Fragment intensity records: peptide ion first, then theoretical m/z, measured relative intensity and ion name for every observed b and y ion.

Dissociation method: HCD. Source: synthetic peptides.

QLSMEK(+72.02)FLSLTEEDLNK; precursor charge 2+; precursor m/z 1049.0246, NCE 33
147.11 <3> y1
242.15 <1> b2
261.16 <2> y2
862.41 <1> b14^2+
1049.53 <100> b8
1136.57 <3> b9
1350.70 <3> b11

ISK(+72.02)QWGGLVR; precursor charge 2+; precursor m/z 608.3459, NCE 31
175.12 <60> y1
201.12 <35> b2
274.19 <6> y2
344.20 <1> y6^2+
387.27 <1> y3
401.24 <5> b3
408.23 <1> y7^2+
415.21 <1> b7^2+
444.29 <9> y4
501.31 <57> y5
508.29 <8> y8^2+
529.30 <4> b4
551.80 <4> y9^2+
687.39 <100> y6
715.38 <3> b5
772.40 <1> b6
815.45 <66> y7
1015.57 <15> y8
1102.60 <27> y9

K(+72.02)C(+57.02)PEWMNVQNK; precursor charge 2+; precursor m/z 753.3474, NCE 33
147.11 <26> y1
261.16 <100> y2
389.21 <71> y3
488.28 <71> y4
602.33 <86> y5

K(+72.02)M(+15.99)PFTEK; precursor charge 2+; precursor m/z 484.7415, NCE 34
147.11 <24> y1
276.16 <8> y2
311.17 <2> y5^2+
348.16 <20> b2
377.20 <27> y3
524.27 <11> y4
592.28 <2> b4
621.32 <100> y5
768.36 <21> y6

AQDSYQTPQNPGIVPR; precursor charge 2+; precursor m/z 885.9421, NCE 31
175.12 <15> y1
200.10 <26> b2
272.17 <45> y2
315.13 <13> b3
371.24 <29> y3
402.16 <10> b4
484.32 <1> y4
489.28 <1> y9^2+
541.35 <5> y5
565.23 <4> b5
638.40 <41> y6
693.28 <3> b6
752.44 <13> y7
794.33 <6> b7
880.50 <2> y8
891.38 <3> b8
977.55 <100> y9
1078.60 <36> y10
1133.49 <2> b10
1206.66 <19> y11
1369.72 <9> y12
1400.64 <1> b13
1456.75 <3> y13
1499.71 <2> b14
1571.78 <4> y14
1699.84 <1> y15

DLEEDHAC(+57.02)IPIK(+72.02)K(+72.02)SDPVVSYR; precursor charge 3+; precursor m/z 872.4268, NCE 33
175.12 <14> y1
229.12 <13> b2
338.18 <3> y2
358.16 <4> b3
360.71 <5> y6^2+
425.21 <18> y3
524.28 <11> y4
661.85 <5> y10^2+
720.40 <100> y6
739.29 <7> b6
766.92 <8> y12^2+
810.33 <12> b7
835.43 <16> y7
922.46 <53> y8
1122.58 <32> y9
1322.70 <16> y10
1532.83 <3> y12

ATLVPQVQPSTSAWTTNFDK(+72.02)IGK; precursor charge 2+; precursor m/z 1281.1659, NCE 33
147.11 <14> y1
204.13 <30> y2
286.18 <59> b3
317.22 <22> y3
385.24 <16> b4
517.33 <24> y4
610.36 <17> b6
632.36 <29> y5
779.43 <19> y6
893.47 <25> y7
994.52 <15> y8
1095.57 <42> y9
1281.65 <66> y10
1724.85 <100> y15

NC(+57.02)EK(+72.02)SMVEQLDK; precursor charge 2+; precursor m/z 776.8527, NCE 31
147.11 <60> y1
262.14 <6> y2
375.22 <84> y3
404.12 <1> b3
503.28 <100> y4
575.29 <20> y9^2+
632.33 <18> y5
691.27 <4> b5
731.39 <14> y6
862.43 <21> y7
949.47 <34> y8
1149.58 <14> y9

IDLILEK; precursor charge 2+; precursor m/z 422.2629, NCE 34
147.11 <47> y1
229.12 <100> b2
276.16 <62> y2
342.20 <85> b3
389.24 <77> y3
455.29 <14> b4
502.32 <46> y4
615.41 <54> y5
730.43 <62> y6

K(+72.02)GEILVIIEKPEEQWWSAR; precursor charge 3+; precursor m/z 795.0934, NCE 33
175.12 <18> y1
246.16 <2> y2
258.14 <32> b2
333.19 <3> y3
387.19 <58> b3
500.27 <12> b4
519.27 <6> y4
594.78 <7> y9^2+
613.36 <7> b5
658.82 <9> y10^2+
705.35 <3> y5
712.42 <7> b6
723.34 <3> y11^2+
779.89 <4> y12^2+
825.51 <2> b7
833.41 <6> y6
836.43 <11> y13^2+
885.96 <6> y14^2+
942.50 <8> y15^2+
962.45 <8> y7
999.05 <2> y16^2+
1091.49 <4> y8
1092.08 <4> y18^2+
1188.54 <100> y9
1316.64 <18> y10
1445.68 <18> y11
1558.76 <11> y12
1671.85 <7> y13

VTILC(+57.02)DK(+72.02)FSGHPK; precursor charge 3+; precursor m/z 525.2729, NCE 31
147.11 <14> y1
191.12 <1> y3^2+
201.12 <12> b2
244.17 <15> y2
314.21 <3> b3
381.22 <4> y3
436.73 <2> y7^2+
438.25 <4> y4
494.25 <3> y8^2+
525.28 <100> y5
665.83 <1> b11^2+
672.35 <10> y6
872.46 <4> y7
987.49 <9> y8
1136.57 <2> b9

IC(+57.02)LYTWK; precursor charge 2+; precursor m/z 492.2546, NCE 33
147.11 <100> y1
274.12 <21> b2
333.19 <18> y2
387.21 <17> b3
597.30 <18> y4
710.39 <18> y5
870.42 <30> y6